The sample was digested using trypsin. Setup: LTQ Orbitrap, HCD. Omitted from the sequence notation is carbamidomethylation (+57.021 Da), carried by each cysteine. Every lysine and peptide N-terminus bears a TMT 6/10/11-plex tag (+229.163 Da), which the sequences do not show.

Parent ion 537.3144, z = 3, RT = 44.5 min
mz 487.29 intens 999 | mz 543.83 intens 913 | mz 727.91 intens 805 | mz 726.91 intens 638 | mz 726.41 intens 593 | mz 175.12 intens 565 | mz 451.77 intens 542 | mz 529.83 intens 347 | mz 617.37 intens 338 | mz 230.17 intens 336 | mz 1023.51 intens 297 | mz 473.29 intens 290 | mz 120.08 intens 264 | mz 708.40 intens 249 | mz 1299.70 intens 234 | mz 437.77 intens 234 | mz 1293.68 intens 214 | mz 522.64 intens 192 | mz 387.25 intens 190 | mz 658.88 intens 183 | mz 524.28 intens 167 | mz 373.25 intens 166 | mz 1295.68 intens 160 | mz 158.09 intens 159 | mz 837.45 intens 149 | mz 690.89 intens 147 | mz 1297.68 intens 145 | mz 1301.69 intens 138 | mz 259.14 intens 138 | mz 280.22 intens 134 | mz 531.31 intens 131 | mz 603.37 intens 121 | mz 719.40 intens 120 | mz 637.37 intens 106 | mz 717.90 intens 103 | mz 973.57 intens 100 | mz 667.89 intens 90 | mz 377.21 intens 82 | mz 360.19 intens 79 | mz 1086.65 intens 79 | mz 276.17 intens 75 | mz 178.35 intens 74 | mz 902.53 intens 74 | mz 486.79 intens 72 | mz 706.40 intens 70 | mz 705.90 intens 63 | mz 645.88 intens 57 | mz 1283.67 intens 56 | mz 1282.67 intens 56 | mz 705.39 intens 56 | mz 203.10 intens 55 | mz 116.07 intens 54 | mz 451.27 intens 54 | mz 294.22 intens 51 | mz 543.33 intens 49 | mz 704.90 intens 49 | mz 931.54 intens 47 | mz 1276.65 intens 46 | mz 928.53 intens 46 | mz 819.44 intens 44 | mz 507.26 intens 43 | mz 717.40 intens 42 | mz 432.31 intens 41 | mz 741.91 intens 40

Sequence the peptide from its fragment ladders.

Taking the precursor at m/z 537.3144 with its charge of 3+, we get a neutral mass of 1608.921 Da.

Beginning at water plus a proton (19.018), read the y ions from the C-terminus:
y1 175.12: +156.10 = R
y2 276.17: +101.05 = T
y3 377.21: +101.04 = T
y4 524.28: +147.07 = F
y5 637.37: +113.09 = L/I
y6 708.40: +71.03 = A
y7 837.45: +129.05 = E
y? 1023.51: +186.06 = maybe W, or A + D, or E + G; order not shown
The whole peptide (MH+) lies 586.42 above the last y ion, matching K(+229.16) with the terminal +229.16

Take a proton (1.007) as the start and read the b series from the N-terminus:
b? 902.53: +901.52 = an unassigned stretch
b? 973.57: +71.04 = A
b? 1086.65: +113.08 = L/I

Partial sequence: K<gap 186.06>EALFTTR. Leu and Ile weigh the same, so both are written L.

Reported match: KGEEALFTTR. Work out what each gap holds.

GE accounts for the 186.06 gap (calc. 186.064).
Peptide mass: 1608.924 Da (calculated).

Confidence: very strong
Peaks accounted for: 487.29 -> b5++, 543.83 -> b6++, 175.12 -> y1, 451.77 -> b4++, 617.37 -> b7++, 230.17 -> cleaved tag, 1023.51 -> y9, 120.08 -> imm. F, 708.40 -> y6, 387.25 -> b3++, 658.88 -> b8-H2O++, 524.28 -> y4, 158.09 -> y1-NH3, 837.45 -> y7, 259.14 -> y2-NH3, 531.31 -> parent-H2O+++, 637.37 -> y5, 973.57 -> b5, 667.89 -> b8++, 377.21 -> y3, 360.19 -> y3-NH3, 1086.65 -> b6, 276.17 -> y2, 902.53 -> b4, 203.10 -> int(TT), 294.22 -> b1++, 819.44 -> y7-H2O, 507.26 -> y4-NH3